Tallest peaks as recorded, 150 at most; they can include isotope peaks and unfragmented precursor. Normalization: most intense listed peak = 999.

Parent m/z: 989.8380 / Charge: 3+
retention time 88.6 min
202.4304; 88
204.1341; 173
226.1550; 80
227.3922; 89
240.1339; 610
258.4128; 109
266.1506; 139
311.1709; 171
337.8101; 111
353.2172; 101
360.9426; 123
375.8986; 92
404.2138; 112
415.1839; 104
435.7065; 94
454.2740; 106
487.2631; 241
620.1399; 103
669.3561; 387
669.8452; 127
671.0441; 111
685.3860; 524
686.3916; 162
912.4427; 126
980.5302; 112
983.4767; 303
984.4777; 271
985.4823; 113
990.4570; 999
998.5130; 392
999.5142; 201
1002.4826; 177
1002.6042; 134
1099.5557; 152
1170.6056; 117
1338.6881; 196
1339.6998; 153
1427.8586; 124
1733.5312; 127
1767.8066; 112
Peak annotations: 204.1341 y2 +GK; 404.2138 y4 +AE; 685.3860 y7 +PAL; 998.5130 y10 +PTD; 1099.5557 y11 +T; 1170.6056 y12 +A; 1338.6881 y14 +PA; 669.8452 y14++; 912.4427 b9; 983.4767 b10 +A; 240.1339 internal AAP; 266.1506 internal PAP; 311.1709 internal AAAP; 353.2172 internal PALA; 415.1839 internal TPTD; 686.3916 y7 M+1; 984.4777 b10 M+1; 985.4823 b10 M+2; 999.5142 y10 M+1; 1339.6998 y14 M+1
Best hit: ADQPKTEAAAPAAAPAPAPAATPTDPALAEGK
Confidence: 0.90
Precursor error: -2.1 ppm | Bonds covered: 9 of 31 | Protein match: Cytochrome c-555, membrane-bound (CT0073, Q8KG95) | Residues: 37-68 | Organism: Chlorobaculum tepidum

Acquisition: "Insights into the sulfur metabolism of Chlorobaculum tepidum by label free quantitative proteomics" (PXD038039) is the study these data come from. Sample organism: Chlorobaculum tepidum TLS. Sample details: material: whole cell lysate; time: 40 hours post incubation. The digesting enzyme was trypsin. Fragmentation type: HCD.